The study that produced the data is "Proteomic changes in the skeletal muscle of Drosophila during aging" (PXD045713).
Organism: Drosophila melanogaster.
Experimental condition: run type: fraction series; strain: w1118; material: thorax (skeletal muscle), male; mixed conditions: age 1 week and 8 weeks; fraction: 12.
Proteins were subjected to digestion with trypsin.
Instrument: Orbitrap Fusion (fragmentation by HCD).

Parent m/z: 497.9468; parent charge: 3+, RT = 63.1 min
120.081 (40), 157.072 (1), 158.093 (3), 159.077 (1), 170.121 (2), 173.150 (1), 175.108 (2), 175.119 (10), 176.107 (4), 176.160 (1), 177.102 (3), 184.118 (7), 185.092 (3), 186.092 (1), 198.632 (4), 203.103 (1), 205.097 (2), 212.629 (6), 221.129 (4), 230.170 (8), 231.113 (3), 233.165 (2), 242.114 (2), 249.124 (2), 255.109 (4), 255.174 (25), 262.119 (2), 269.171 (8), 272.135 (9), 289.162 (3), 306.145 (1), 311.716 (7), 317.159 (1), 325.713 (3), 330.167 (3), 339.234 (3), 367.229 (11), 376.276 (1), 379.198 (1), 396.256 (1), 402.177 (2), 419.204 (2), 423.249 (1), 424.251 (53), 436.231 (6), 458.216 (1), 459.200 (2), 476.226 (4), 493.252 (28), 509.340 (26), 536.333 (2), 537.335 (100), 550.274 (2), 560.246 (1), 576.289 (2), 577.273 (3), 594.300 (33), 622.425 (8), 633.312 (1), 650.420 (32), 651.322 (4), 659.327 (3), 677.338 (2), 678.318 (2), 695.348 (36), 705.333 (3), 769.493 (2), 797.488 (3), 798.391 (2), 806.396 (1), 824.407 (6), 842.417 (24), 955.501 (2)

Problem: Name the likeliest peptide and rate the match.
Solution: (+229.16)-HGLIFTTGFNR
Assignment confidence: near certain, 99%

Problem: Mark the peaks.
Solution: immonium F 120.081; y1-17 158.093; internal-TG 159.077; internal-TT-28 175.108; y1 175.119; internal-GF-28 177.102; b1^2 184.118; internal-TT-18 185.092; internal-TT 203.103; internal-GF 205.097; b2^2 212.629; internal-FT-28 221.129; whole tag 230.170; internal-FT-18 231.113; internal-FT 249.124; internal-FN 262.119; b3^2 269.171; y2-17 272.135; y2 289.162; internal-TGF 306.145; b4^2 325.713; a1 339.234; b1 367.229; a2 396.256; y3-17 419.204; b2 424.251; y3 436.231; y4-17 476.226; y4 493.252; a3 509.340; b3 537.335; y5-18 576.289; y5-17 577.273; y5 594.300; a4 622.425; b4 650.420; y6-18 677.338; y6-17 678.318; y6 695.348; a5 769.493; b5 797.488; y7-18 824.407; y7 842.417; y8 955.501

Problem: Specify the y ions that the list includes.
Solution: y1, y2, y3, y4, y5, y6, y7 and y8.